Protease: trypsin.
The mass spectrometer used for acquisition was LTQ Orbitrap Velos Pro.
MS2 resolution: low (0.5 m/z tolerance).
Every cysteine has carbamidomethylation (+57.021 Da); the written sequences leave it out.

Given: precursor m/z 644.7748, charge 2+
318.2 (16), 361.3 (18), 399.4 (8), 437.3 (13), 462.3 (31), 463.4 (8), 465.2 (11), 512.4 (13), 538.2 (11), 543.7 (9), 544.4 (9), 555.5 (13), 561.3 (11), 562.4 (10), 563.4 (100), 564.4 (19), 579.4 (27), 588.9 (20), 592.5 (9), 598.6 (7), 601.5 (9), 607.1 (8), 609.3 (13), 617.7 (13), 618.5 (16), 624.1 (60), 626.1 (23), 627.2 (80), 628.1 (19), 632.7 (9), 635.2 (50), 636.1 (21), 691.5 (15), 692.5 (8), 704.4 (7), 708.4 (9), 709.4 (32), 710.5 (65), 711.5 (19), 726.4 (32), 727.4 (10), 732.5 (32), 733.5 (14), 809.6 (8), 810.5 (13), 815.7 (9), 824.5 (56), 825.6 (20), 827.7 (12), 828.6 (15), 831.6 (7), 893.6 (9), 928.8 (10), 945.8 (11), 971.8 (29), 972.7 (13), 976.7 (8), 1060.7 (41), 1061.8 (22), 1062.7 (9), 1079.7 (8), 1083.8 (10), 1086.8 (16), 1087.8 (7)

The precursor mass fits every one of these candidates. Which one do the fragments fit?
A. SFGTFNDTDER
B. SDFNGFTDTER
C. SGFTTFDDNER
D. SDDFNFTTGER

Answer: D

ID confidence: near certain
Fragment ions: 563.4: y5, 710.5: y6, 824.5: y7, 726.4: b6, 709.4: b6-NH3, 462.3: y4, 579.4: b5, 825.6: y7 M+1, 711.5: y6 M+1, 564.4: y5 M+1, 361.3: y3, 318.2: b3, 437.3: a4, 465.2: b4, 561.3: b5-H2O, 727.4: b6 M+1, 708.4: b6-H2O, 601.5: y10(2+), 463.4: y4 M+1